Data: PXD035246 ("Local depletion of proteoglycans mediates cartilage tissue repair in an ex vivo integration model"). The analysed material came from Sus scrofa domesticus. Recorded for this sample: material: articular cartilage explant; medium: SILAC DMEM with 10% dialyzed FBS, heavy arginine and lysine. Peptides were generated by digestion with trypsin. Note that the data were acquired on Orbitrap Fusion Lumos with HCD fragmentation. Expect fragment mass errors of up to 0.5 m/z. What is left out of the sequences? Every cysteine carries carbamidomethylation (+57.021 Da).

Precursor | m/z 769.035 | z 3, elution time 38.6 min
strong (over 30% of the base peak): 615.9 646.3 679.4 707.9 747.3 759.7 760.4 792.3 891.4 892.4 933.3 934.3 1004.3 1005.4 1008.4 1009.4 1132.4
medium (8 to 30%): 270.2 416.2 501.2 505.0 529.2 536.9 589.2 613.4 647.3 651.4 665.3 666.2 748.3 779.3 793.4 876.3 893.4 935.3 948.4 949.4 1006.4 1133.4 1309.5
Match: TGPP[+15.9949]GPP[+15.9949]GVVGPQGAAGETGPMGER
Confidence in the match: 0.35
Measured neutral mass: 2304.083 Da
Assigned peaks: 589.2 y5; 615.9 b14^2+; 646.3 y6; 647.3 y6 M+1; 651.4 b15^2+; 665.3 a8; 679.4 y14^2+; 707.9 y15^2+; 747.3 y7; 748.3 y7 M+1; 792.3 b9; 793.4 b9 M+1; 876.3 y8; 891.4 b10; 892.4 b10 M+1; 933.3 y9; 934.3 y9 M+1; 948.4 b11; 1004.3 y10; 1005.4 y10 M+1; 1132.4 y12; 1133.4 y12 M+1